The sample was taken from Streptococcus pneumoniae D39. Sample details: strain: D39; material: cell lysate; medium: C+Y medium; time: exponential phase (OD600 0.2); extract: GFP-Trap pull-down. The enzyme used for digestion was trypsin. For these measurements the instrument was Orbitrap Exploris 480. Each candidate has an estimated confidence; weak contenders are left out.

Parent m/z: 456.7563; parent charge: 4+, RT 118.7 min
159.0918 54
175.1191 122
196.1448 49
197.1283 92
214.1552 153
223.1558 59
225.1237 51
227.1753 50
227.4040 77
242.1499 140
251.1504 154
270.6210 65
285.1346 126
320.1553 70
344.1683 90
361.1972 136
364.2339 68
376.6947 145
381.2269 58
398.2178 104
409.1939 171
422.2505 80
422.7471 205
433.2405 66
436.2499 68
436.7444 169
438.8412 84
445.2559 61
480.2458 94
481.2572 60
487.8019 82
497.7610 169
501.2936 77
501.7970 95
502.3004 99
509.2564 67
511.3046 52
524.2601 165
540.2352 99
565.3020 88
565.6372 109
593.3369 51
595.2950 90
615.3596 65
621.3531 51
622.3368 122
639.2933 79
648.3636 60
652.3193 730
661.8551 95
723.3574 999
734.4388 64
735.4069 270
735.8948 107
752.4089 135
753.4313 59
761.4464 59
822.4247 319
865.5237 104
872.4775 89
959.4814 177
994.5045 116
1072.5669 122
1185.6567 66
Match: IQIFHLLHVAGAYWR
P(correct): 99%
Also possible: nothing close
Mods: none
Elemental formula: C89H130N24O18
Matched intensity: 61%
Bond coverage: 12 of 14
Source protein: Threonine--tRNA ligase (thrS, Q04JD7)
Measured neutral mass: 1822.996 Da
Stretches of unproven order: I1-Q2, I3-F4
Annotation:
159.0918 54 immonium W
175.1191 122 y(1)
196.1448 49 unknown
197.1283 92 unknown
214.1552 153 a(2)
223.1558 59 int(HL-CO)
225.1237 51 b(2)-NH3
227.1753 50 int(LL)
227.4040 77 unknown
242.1499 140 b(2)
251.1504 154 int(HL)
270.6210 65 unknown
285.1346 126 int(FH)
320.1553 70 unknown
344.1683 90 y(2)-NH3
361.1972 136 y(2)
364.2339 68 int(HLL)
376.6947 145 unknown
381.2269 58 unknown
398.2178 104 int(IFH)
409.1939 171 unknown
422.2505 80 unknown
422.7471 205 unknown
433.2405 66 unknown
436.2499 68 unknown
436.7444 169 unknown
438.8412 84 unknown
445.2559 61 unknown
480.2458 94 y(8)++
481.2572 60 unknown
487.8019 82 unknown
497.7610 169 unknown
501.2936 77 int(HLLH)
501.7970 95 b(8)++
502.3004 99 b(4)
509.2564 67 unknown
511.3046 52 int(IFHL)
524.2601 165 y(3)
540.2352 99 unknown
565.3020 88 unknown
565.6372 109 unknown
593.3369 51 unknown
595.2950 90 y(4)
615.3596 65 b(11)++
621.3531 51 b(5)-H2O
622.3368 122 b(5)-NH3
639.2933 79 unknown
648.3636 60 unknown
652.3193 730 y(5)
661.8551 95 y(11)++
723.3574 999 y(6)
734.4388 64 b(6)-H2O
735.4069 270 unknown
735.8948 107 unknown
752.4089 135 unknown
753.4313 59 unknown
761.4464 59 unknown
822.4247 319 y(7)
865.5237 104 b(7)
872.4775 89 unknown
959.4814 177 y(8)
994.5045 116 unknown
1072.5669 122 y(9)
1185.6567 66 y(10)